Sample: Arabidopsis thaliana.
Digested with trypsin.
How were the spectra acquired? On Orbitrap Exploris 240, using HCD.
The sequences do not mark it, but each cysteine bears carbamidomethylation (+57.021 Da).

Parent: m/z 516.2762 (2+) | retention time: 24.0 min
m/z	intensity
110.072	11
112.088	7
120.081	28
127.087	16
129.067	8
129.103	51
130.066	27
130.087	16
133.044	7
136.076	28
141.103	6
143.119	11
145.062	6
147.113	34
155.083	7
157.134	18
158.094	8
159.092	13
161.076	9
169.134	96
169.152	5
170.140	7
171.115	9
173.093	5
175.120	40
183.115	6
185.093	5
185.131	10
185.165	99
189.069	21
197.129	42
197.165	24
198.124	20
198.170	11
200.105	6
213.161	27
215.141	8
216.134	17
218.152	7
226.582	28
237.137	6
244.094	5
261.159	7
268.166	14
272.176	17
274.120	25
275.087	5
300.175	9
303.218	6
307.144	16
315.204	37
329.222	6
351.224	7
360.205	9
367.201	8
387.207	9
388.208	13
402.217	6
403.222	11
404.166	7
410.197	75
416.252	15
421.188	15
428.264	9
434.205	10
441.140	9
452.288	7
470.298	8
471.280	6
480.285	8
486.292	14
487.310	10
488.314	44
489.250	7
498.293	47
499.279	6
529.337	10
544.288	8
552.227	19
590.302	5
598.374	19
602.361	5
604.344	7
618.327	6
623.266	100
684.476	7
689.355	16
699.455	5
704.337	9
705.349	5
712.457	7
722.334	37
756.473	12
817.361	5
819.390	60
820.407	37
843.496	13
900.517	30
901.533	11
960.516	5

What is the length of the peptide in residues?
It contains 9 residues.

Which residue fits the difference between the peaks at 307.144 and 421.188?
With a residue mass of 114.043, asparagine (N) matches the gap of 114.044.

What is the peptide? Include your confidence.
IVPVAMNCK, near certain

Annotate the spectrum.
y5 623.27, a2 185.17, y7^2 410.20, y7 819.39, y1-H2O 129.10, y6 722.33, y1 147.11, b2 213.16, y4 552.23, y2 307.14, y1-NH3 130.09, y3 421.19, int. PVA 268.17, immonium C(cam) 133.04

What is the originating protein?
Glycerol-3-phosphate 2-O-acyltransferase 4 (GPAT4, Q9LMM0), residues 398 to 406 (not unique: other genes encoding it, 3).

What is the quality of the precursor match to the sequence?
From the calculated m/z, 516.2725, an error of +7.3 ppm follows.